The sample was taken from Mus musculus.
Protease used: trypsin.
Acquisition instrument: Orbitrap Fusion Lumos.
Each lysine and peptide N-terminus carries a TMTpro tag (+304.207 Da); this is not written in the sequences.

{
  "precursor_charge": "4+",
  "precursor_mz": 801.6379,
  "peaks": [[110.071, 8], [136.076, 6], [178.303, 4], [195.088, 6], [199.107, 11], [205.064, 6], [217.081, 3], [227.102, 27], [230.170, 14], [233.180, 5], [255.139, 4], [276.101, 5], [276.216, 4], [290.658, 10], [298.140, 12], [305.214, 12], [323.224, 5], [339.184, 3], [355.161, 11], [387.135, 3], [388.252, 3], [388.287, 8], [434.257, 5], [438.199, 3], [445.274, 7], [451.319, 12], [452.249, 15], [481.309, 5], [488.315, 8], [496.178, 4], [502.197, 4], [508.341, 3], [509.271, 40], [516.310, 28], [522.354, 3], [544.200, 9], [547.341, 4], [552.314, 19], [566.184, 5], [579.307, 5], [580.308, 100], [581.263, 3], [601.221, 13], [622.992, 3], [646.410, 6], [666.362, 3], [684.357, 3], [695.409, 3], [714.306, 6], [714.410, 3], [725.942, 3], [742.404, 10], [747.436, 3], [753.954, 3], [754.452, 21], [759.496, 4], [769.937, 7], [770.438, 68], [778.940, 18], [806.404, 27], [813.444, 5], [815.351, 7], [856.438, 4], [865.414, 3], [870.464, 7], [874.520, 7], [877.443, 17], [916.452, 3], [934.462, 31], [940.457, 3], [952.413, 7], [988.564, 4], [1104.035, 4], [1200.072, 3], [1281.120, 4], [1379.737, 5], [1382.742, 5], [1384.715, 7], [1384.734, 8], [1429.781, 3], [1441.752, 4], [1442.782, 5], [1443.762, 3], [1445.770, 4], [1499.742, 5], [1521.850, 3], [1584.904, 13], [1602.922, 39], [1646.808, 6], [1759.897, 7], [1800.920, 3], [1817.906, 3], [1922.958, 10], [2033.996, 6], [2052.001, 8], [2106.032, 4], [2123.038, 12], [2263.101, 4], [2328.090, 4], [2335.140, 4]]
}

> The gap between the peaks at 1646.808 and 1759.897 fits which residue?
With a residue mass of 113.084, leucine or isoleucine (L/I) matches the gap of 113.089.

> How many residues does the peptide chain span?
Its length is 24 residues.

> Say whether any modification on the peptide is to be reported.
Yes: oxidation on M1 and oxidation on M8.

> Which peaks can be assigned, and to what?
  544.200 y5
  601.221 y6 +G
  714.306 y7 +L
  815.351 y8 +T
  952.413 y9 +H
  1384.715 y10 +K
  1499.742 y11 +D
  1646.808 y12 +F
  1759.897 y13 +L
  1922.958 y14 +Y
  2052.001 y15 +E
  2123.038 y16 +A
  452.249 b1 +M(+15.99)
  509.271 b2 +G
  580.308 b3 +A
  806.404 b5 +PE
  877.443 b6 +A
  934.462 b7 +G
  217.081 y2-H2O
  2033.996 y15-H2O
  2263.101 y18-CH4SO
  445.274 b2-CH4SO
  516.310 b3-CH4SO
  742.404 b5-CH4SO
  813.444 b6-CH4SO
  870.464 b7-CH4SO
  916.452 b7-H2O
  552.314 a3
  195.088 int GH
  199.107 int PE-CO
  205.064 int GM(+15.99)
  227.102 int PE
  276.101 int AGM(+15.99)
  298.140 int APE
  355.161 int GAPE
  502.197 int PEAGM(+15.99)
  695.409 int FDK
  110.071 Imm-H
  136.076 Imm-Y
  305.214 whole tag

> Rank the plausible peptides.
  M(+15.99)GAPEAGM(+15.99)AEYLFDKHTLGHGDES 99%

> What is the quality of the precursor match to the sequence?
The calculated m/z is 801.6372, so the error is +0.9 ppm.

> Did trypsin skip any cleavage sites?
The count is 1, after K15.

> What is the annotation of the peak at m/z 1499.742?
Assignment for m/z 1499.742: y11, i.e. the last 11 residues (DKHTLGHGDES), charge 1+.